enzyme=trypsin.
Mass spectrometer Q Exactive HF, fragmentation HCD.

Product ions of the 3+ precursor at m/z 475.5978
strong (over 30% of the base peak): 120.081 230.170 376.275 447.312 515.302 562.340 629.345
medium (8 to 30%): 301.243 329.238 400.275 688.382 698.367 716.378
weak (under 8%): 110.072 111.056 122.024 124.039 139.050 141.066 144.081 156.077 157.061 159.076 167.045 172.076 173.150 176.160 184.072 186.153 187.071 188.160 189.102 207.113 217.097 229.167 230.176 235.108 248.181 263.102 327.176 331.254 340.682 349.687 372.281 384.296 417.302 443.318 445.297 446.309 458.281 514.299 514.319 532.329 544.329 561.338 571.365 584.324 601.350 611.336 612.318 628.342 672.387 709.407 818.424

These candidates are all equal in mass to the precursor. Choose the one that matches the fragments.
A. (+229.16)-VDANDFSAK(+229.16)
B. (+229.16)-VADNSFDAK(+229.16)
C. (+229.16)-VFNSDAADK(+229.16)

Option B, (+229.16)-VADNSFDAK(+229.16). The number of matched b and y ions is 5 for A, 9 for B and 3 for C.

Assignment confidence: 99%
Explained peaks:
120.081,Imm-F
159.076,int. AD-28
187.071,int. AD
207.113,int. SF-28
217.097,int. SF-18
230.170,whole tag
235.108,int. SF
263.102,int. FD
301.243,a1
329.238,b1
372.281,a2
376.275,y1
400.275,b2
447.312,y2
515.302,b3
544.329,y3-18
562.340,y3
601.350,a4
611.336,b4-18
612.318,b4-17
629.345,b4
688.382,a5
698.367,b5-18
709.407,y4
716.378,b5